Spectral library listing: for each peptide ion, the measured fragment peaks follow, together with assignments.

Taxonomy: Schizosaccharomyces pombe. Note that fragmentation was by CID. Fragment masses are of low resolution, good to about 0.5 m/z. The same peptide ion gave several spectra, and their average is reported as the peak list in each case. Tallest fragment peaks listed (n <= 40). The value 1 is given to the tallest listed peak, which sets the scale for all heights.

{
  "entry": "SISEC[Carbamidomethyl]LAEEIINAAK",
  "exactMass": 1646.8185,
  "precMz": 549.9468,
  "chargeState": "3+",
  "m_z": [173.1,201.1,289.2,369.2,381.3,403.3,435.6,444.4,445.9,471.3,479.9,510.3,514.1,516.3,517.4,531.3,532.4,538.4,566.8,616.4,623.3,629.4,672.3,680.5,690.3,715.8,716.4,724.5,742.5,743.1,751.4,752.0,758.4,761.4,887.5,890.4,1001.3,1019.4,1020.4,1132.5],
  "intensity": [0.10,0.10,0.07,0.07,0.11,0.40,0.08,0.07,0.07,0.10,0.07,0.11,0.08,0.99,0.15,0.19,0.16,0.15,0.24,0.08,0.19,0.29,0.10,0.07,0.19,0.52,0.16,1.00,0.08,0.12,0.25,0.11,0.19,0.10,0.16,0.08,0.09,0.35,0.09,0.09],
  "ion": ["a2","b2","y3","","b7²⁺","y4","","y8²⁺","b8²⁺","","y9²⁺","b9²⁺","","y5","y5 iso1","","","","b10²⁺","y11²⁺","b11²⁺","y6","","b12²⁺","b6","b13²⁺","","y13²⁺","b14-H2O²⁺","","b14²⁺","","y7","b7","y8","b8","","b9","b9 iso1","b10"]
}
Match probability: 99%